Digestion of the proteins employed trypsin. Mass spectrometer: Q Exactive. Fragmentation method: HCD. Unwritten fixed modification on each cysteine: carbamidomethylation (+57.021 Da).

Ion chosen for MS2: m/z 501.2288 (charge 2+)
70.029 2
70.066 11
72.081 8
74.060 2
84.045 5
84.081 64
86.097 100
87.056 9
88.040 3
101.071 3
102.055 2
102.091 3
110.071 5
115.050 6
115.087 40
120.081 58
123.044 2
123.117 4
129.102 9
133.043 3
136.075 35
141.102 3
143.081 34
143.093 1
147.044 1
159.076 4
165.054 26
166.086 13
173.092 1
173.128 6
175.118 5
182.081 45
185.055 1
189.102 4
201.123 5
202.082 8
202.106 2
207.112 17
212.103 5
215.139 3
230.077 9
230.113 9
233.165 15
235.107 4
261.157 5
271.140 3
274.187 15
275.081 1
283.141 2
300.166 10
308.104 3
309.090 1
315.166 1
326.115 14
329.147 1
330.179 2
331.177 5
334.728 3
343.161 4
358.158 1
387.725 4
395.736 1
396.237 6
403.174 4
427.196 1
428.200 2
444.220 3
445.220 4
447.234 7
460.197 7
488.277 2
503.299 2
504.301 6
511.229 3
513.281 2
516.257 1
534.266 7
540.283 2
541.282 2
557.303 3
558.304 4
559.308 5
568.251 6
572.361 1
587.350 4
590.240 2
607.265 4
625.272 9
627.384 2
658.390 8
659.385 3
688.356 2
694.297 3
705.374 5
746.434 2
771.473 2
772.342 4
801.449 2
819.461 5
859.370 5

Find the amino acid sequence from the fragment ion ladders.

The precursor is at m/z 501.2288, its charge is 2+, and its neutral mass is 1000.443 Da.

y series, reading in from the C-terminus, initial value water plus a proton (19.018):
y1 166.086: +147.068 = F
y2 326.115: +160.029 = C(+57.02)
y(n) 568.251: +242.136 = a mass that would fit E + L/I, or K + N
y(n) 625.272: +57.021 = G
y(n) 772.342: +147.070 = F
y(n) 859.370: +87.028 = S
Step from the last y ion to MH+: 142.08 = a mass that would fit A + A

The b series is read from the N-terminus and starts from a proton (1.007):
b2 143.081: +142.074 = a mass that would fit A + A
b3 230.113: +87.032 = S

Reading, N- to C-terminus: [142.074 Da]SFG[242.136 Da]CF (unresolved stretches are given as masses).

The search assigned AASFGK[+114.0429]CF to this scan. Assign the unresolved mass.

AA weighs 142.074, for the gap of 142.074.
K[+114.0429] weighs 242.138, for the gap of 242.136.
Calculated mass 1000.444 Da; observed 1000.443 Da.

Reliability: 99%
Annotated peaks: 115.09 a2; 120.08 F immonium; 133.04 C(cam) immonium; 143.08 b2; 166.09 y1; 212.10 b3-H2O; 230.11 b3; 308.10 y2-H2O; 326.12 y2; 447.23 FGK[+114.0429] internal; 460.20 GK[+114.0429]C internal; 534.27 SFGK[+114.0429] internal; 568.25 y3; 607.27 y4-H2O; 625.27 y4; 772.34 y5; 859.37 y6